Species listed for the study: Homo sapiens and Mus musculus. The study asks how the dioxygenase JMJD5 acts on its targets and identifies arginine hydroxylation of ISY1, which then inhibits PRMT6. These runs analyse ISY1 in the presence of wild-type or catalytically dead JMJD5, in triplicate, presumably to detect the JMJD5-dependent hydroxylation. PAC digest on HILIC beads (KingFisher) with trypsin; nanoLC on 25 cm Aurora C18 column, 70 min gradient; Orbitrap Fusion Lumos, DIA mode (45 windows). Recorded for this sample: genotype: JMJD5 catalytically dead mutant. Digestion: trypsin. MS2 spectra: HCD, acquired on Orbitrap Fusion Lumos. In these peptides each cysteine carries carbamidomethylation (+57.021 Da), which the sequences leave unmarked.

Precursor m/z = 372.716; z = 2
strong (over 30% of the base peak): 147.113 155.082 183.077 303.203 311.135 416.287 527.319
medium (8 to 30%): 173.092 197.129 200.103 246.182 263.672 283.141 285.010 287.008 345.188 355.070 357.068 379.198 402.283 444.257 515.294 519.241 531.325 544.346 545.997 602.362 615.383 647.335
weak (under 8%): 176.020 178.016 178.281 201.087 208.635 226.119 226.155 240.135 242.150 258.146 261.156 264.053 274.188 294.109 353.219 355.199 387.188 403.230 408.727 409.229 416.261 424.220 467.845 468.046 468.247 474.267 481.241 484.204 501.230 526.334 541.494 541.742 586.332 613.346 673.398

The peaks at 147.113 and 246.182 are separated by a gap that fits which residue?
The gap comes to 99.069. The residue that fits is valine (V), residue mass 99.068.

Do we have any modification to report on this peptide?
Nope.

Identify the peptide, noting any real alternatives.
- EAQLGVK | 99%

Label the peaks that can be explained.
| m/z | ion |
|---|---|
| 303.203 | y3 |
| 311.135 | b3-H2O |
| 147.113 | y1 |
| 416.287 | y4 |
| 527.319 | y5-NH3 |
| 183.077 | b2-H2O |
| 544.346 | y5 |
| 173.092 | a2 |
| 200.103 | internal AQ |
| 246.182 | y2 |
| 615.383 | y6 |
| 424.220 | b4-H2O |
| 481.241 | b5-H2O |
| 201.087 | b2 |
| 242.150 | internal QL |

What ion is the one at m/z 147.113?
The peak at m/z 147.113 is the ion y1, which here means the last residue (K), charge 1+.

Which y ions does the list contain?
y1, y2, y3, y4, y5 and y6.

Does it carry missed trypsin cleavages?
No, none.